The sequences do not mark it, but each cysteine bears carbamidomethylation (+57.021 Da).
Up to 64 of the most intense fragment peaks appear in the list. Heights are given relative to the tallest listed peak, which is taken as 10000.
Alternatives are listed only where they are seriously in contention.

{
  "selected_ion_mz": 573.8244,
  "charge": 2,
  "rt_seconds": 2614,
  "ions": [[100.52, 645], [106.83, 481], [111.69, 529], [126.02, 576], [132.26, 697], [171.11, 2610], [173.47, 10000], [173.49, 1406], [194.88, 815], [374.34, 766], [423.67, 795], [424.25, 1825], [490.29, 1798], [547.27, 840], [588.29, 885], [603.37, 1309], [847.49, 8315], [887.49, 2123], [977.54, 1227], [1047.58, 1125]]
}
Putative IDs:
#1 VAEPFITELK, 99%
Precursor mass error: +0.9 ppm
Intensity explained: 44%
Bonds covered: 5 of 9
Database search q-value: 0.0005
Protein: Methylenetetrahydrofolate dehydrogenase [NAD(+)] (mtd1, B6JZT6)
Residues: 20-29
Protein's organism: Schizosaccharomyces japonicus
Order taken from the database: P4-F5, T7-K10
Matched peaks: [(171.11, "b2"), (424.25, "y7^2"), (490.29, "y4"), (603.37, "y5"), (847.49, "y7"), (1047.58, "y9")]

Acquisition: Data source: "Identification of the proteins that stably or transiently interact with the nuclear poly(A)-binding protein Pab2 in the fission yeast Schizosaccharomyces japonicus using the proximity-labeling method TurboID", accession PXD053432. The material is from Schizosaccharomyces japonicus. The study asks which proteins stably or transiently associate with the nuclear poly(A)-binding protein Pab2 in fission yeast Schizosaccharomyces japonicus, as part of work on Pab2's role in centromeric heterochromatin. Biotinylated proteins from a strain expressing Pab2-TurboID were compared with those from the untagged parental strain. Conditions of this sample: material: vegetative cells; genotype: Pab2-TurboID fusion; treatment: bait: Pab2-TurboID proximity labeling; extract: streptavidin enrichment of biotinylated proteins. Protease used: trypsin. Measured on Orbitrap Fusion (HCD).